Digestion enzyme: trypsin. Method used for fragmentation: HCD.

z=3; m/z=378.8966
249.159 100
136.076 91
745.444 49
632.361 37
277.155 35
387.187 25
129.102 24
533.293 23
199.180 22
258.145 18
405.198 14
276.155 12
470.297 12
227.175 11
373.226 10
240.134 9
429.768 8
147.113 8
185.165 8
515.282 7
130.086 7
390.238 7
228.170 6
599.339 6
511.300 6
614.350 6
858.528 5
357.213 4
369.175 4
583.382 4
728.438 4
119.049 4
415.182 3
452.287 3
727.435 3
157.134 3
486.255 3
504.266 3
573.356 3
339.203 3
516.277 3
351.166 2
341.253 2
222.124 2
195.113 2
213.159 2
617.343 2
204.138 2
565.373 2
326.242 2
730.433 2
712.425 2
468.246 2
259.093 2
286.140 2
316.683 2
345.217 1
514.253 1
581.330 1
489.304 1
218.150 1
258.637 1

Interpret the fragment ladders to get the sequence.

For the precursor at m/z 378.8966 in charge state 3+, the neutral mass is 1133.668 Da.

y ions in order from the C-terminus, measured from water plus a proton (19.018):
y1 147.113: +128.095 = K
y2 276.155: +129.042 = E
y3 405.198: +129.043 = E
y4 533.293: +128.095 = K
y5 632.361: +99.068 = V
y6 745.444: +113.083 = L/I
y7 858.528: +113.084 = L/I
Delta (MH+ - last y): 276.15 = a gap that may be L/I + Y (this step gives no order)

The b series is read from the N-terminus and starts from a proton (1.007):
b2 277.155: +276.148 = a gap that may be L/I + Y (this step gives no order)
b3 390.238: +113.083 = L/I

So far the sequence reads [276.148]LLVKEEK, with masses in place of the unread parts. Mass does not tell L from I, so L stands for either.

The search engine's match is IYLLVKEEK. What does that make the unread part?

276.148 = IY (calculated 276.147)
Its calculated mass is 1133.670 Da, and the precursor gives 1133.668.

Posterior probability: 0.99
Fragment ions:
129.102,y1-H2O
130.086,y1-NH3
136.076,Y immonium
147.113,y1
185.165,internal-LV-CO
199.180,internal-LL-CO
213.159,internal-LV
227.175,internal-LL
228.170,internal-VK
249.159,a2
258.145,y2-H2O
258.637,y4-NH3^2+
259.093,internal-EE
276.155,y2
277.155,b2
316.683,y5^2+
326.242,internal-LLV
339.203,internal-VKE-H2O
341.253,internal-LVK
357.213,internal-VKE
373.226,y6^2+
387.187,y3-H2O
390.238,b3
405.198,y3
429.768,y7^2+
470.297,internal-LVKE
486.255,internal-VKEE
489.304,internal-YLLV
511.300,y8^2+
515.282,y4-H2O
533.293,y4
614.350,y5-H2O
632.361,y5
727.435,y6-H2O
745.444,y6
858.528,y7